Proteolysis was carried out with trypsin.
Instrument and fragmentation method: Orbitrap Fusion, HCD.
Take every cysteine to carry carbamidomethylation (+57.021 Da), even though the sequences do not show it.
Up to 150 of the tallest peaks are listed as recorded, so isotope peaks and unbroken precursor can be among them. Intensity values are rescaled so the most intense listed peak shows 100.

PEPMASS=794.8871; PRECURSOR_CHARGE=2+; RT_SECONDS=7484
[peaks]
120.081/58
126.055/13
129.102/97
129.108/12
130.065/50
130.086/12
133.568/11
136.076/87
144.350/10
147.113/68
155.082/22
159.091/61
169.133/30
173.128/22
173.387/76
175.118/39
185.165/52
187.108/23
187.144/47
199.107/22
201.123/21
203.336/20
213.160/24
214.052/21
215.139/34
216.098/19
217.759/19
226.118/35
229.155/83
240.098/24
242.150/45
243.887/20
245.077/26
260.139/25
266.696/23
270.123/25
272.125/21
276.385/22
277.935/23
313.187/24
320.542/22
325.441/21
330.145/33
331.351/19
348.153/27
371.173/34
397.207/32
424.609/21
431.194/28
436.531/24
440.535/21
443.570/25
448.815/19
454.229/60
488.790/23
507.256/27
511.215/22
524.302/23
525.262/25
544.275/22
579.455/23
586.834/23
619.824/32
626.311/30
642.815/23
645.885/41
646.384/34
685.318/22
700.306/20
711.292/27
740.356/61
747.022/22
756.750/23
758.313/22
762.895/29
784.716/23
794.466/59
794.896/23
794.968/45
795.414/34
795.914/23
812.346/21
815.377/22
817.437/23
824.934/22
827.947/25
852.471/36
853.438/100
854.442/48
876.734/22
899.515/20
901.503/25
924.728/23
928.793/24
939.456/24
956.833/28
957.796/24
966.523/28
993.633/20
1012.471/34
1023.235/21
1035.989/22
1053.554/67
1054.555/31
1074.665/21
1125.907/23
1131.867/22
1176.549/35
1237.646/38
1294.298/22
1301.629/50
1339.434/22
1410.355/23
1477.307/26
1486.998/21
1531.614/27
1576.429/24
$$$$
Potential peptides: {"WTTM[Oxidation]SILNTAGSYK": "99%"}
Calculated monoisotopic mass: 1587.7603 Da
Backbone bonds with an ion: 10 of 13
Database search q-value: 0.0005
Stretches of unproven order: W1-T2, T3-M4, S12-Y13
Fragment annotation: 129.102 is y1-H2O; 130.086 is y1-NH3; 136.076 is imm. Y; 147.113 is y1; 159.091 is imm. W; 216.098 is int AGS; 260.139 is a2; 270.123 is b2-H2O; 371.173 is b3-H2O; 397.207 is y3; 454.229 is y4; 507.256 is y5-H2O; 525.262 is y5; 626.311 is y6; 642.815 is y12-NH3++; 740.356 is y7; 853.438 is y8; 854.442 is y8 isotope; 966.523 is y9; 1053.554 is y10; 1054.555 is y10 isotope; 1237.646 is y12-CH4SO; 1301.629 is y12